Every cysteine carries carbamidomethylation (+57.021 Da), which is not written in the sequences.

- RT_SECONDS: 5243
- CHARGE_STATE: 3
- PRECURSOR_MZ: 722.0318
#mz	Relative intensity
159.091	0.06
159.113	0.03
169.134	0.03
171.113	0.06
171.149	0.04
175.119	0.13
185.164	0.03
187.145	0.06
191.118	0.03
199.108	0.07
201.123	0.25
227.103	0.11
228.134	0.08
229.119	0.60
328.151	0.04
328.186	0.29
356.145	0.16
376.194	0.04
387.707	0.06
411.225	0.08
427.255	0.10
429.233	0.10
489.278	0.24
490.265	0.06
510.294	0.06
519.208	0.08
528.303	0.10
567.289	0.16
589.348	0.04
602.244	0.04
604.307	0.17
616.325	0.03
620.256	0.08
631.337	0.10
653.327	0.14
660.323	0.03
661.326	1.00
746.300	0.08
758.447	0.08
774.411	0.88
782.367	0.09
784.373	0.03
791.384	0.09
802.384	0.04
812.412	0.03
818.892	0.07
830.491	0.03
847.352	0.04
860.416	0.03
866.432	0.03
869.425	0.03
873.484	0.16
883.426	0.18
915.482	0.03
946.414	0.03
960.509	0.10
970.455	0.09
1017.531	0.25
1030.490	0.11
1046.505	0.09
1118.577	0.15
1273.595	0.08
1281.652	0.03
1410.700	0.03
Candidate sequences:
- VEVVTPEEYTGSVIGDLNSR [confident]
Chemical formula: C93H150N24O35
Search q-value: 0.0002
Precursor neutral mass: 2163.074 Da
Peak labels:
171.11,internal-IG
175.12,y1+
199.11,internal-TP
201.12,a2+
227.10,internal-PE
228.13,internal-LN
229.12,b2+
328.15,internal-TPE
328.19,b3+
356.15,internal-PEE
376.19,y3+
387.71,y7++
427.26,b4+
429.23,internal-EVVT
489.28,y4+
510.29,b5-H2O+
519.21,internal-PEEY
528.30,b5+
604.31,y5+
620.26,internal-PEEYT
661.33,y6+
774.41,y7+
818.89,y15++
860.42,y16-H2O++
869.43,y16++
873.48,y8+
960.51,y9+
1017.53,y10+
1046.51,b9+
1118.58,y11+
1273.60,b12-H2O+
1281.65,y12+

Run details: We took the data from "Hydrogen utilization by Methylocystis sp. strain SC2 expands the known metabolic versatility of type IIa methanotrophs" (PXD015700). The biological source of the sample is Methylocystis hydrogenophila. Cell pellets lysed by sonication in 2% sodium deoxycholate with TCEP at 95 °C, alkylated with iodoacetamide, digested with LysC and trypsin, SDC removed with TFA, C18 desalted; label-free LC-MS/MS on Q Exactive. The sample: strain: SC2; material: cells. Digestion: trypsin. Instrument = Q Exactive.